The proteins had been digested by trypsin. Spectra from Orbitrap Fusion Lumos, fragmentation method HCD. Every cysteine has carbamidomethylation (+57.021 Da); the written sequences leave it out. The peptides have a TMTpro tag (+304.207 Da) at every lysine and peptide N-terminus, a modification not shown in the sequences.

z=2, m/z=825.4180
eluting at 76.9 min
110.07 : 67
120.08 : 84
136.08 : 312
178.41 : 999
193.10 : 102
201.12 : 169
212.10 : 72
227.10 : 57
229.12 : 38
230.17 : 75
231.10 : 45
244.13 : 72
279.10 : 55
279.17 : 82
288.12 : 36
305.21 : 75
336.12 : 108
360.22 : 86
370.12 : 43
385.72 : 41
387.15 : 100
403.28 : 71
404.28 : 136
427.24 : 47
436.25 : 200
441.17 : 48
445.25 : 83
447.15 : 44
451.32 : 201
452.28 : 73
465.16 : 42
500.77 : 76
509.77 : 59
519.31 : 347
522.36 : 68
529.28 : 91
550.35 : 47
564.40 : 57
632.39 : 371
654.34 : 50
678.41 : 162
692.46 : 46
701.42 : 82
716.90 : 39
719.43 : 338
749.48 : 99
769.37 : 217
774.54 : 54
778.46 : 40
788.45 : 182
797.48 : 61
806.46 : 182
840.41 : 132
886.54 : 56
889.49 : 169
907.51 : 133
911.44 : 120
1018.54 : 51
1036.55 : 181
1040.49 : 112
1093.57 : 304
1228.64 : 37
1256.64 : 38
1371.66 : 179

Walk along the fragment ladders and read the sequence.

Precursor m/z 825.4180, charge 2+, neutral mass 1648.821 Da.

The b ladder begins at 1.007 (a proton) and is read from the N-terminus:
b1 404.28: +403.27 = V with the terminal +304.21
b2 519.31: +115.03 = D
b3 632.39: +113.08 = L/I
b4 719.43: +87.04 = S
b5 806.46: +87.03 = S
b6 907.51: +101.05 = T
b7 1036.55: +129.04 = E
b8 1093.57: +57.02 = G
b9 1256.64: +163.07 = Y
b10 1371.66: +115.02 = D
Last b ion to MH+ minus water: 260.16 = tentatively F + L/I, order unknown

Sequence with mass gaps: VDLSSTEGYD{260.16}. L stands for leucine or isoleucine, which have the same mass.

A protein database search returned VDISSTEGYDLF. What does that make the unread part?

The gap of 260.16 is LF, calculated 260.152.
Peptide mass: 1648.816 Da (calculated).

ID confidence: almost certain
Annotated peaks: 632.39 -> b3; 519.31 -> b2; 719.43 -> b4; 136.08 -> immonium Y; 1093.57 -> b8; 788.45 -> b5-H2O; 806.46 -> b5; 1036.55 -> b7; 1371.66 -> b10; 889.49 -> b6-H2O; 201.12 -> internal IS; 404.28 -> b1; 907.51 -> b6; 336.12 -> internal GYD; 120.08 -> immonium F; 701.42 -> b4-H2O; 279.17 -> y2; 305.21 -> cleaved tag; 279.10 -> internal YD; 1018.54 -> b7-H2O; 231.10 -> internal TE; 465.16 -> internal EGYD; 778.46 -> a5; 1256.64 -> b9; 229.12 -> internal DI; 1228.64 -> a9; 288.12 -> internal TEG